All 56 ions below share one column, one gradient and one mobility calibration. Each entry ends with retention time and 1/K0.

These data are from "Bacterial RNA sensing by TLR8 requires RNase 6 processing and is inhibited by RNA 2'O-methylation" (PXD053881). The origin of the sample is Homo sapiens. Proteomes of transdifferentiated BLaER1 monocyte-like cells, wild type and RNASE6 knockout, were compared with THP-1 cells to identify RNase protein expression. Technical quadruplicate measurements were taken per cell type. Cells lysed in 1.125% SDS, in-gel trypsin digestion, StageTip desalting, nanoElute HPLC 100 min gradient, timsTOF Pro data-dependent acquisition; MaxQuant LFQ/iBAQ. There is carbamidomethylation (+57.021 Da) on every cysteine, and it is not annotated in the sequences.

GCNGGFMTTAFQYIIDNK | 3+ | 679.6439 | 87.9 min | 0.893
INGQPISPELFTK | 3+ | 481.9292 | 64.9 min | 0.808
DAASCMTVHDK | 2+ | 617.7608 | 8.5 min | 0.910
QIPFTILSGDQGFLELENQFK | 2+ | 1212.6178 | 92.3 min | 1.299
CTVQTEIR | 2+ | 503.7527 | 12.6 min | 0.847
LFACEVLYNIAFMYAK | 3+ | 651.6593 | 94.2 min | 0.916
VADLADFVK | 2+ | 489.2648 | 58.7 min | 0.807
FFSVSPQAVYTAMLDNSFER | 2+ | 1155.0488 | 91.0 min | 1.282
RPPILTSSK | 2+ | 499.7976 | 8.4 min | 0.826
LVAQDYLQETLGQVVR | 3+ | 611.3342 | 84.6 min | 0.879
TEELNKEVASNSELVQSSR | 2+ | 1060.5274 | 34.6 min | 1.181
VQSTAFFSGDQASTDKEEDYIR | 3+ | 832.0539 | 54.3 min | 0.924
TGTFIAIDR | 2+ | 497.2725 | 40.8 min | 0.822
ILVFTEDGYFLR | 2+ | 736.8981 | 82.4 min | 1.020
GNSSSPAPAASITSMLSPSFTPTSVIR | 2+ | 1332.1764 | 86.1 min | 1.340
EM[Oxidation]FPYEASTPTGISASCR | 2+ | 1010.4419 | 54.6 min | 1.167
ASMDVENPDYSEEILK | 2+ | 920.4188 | 61.2 min | 1.089
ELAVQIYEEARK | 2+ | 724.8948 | 45.3 min | 1.008
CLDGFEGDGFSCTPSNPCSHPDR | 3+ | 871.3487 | 50.4 min | 0.923
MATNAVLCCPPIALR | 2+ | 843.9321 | 68.2 min | 1.055
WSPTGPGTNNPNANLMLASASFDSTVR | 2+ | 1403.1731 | 78.7 min | 1.363
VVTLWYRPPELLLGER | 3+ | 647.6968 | 81.8 min | 0.835
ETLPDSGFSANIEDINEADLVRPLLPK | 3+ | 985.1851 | 86.4 min | 1.065
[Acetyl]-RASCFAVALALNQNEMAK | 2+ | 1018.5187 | 83.7 min | 1.185
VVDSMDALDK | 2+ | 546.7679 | 29.7 min | 0.866
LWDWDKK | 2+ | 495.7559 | 34.3 min | 0.829
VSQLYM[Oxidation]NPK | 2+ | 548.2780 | 13.7 min | 0.884
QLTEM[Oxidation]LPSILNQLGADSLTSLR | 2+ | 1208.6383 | 90.5 min | 1.278
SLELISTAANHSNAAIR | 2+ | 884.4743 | 46.4 min | 1.165
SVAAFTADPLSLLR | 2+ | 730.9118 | 86.3 min | 0.996
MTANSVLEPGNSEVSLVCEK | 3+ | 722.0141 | 64.4 min | 0.879
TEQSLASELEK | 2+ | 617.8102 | 33.5 min | 0.937
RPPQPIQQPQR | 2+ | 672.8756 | 8.5 min | 0.932
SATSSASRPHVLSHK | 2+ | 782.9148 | 4.2 min | 1.082
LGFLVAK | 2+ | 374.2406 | 44.1 min | 0.727
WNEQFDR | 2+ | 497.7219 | 24.0 min | 0.820
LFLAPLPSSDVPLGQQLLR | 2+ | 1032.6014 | 88.3 min | 1.199
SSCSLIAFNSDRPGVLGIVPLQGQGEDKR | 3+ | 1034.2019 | 76.2 min | 1.110
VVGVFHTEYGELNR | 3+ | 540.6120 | 45.1 min | 0.809
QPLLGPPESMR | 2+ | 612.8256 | 43.5 min | 0.929
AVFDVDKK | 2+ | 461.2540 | 13.6 min | 0.793
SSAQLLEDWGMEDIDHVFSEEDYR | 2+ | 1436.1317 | 88.9 min | 1.364
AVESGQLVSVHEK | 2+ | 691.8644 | 17.2 min | 1.012
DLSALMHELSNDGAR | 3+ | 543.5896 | 78.4 min | 0.773
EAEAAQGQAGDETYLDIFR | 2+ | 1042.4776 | 75.2 min | 1.171
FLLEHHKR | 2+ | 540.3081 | 6.3 min | 0.900
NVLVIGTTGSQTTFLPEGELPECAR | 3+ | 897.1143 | 81.1 min | 0.986
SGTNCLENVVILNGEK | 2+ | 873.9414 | 61.9 min | 1.079
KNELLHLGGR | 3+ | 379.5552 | 17.1 min | 0.741
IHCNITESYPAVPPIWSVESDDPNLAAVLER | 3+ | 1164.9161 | 87.4 min | 1.062
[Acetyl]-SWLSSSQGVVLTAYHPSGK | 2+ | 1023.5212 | 77.9 min | 1.293
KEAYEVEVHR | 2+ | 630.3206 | 12.4 min | 0.910
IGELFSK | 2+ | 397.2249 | 32.5 min | 0.742
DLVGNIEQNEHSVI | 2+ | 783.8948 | 71.8 min | 1.017
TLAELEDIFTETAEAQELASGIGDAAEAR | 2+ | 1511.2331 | 94.5 min | 1.423
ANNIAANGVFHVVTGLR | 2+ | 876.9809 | 67.2 min | 1.152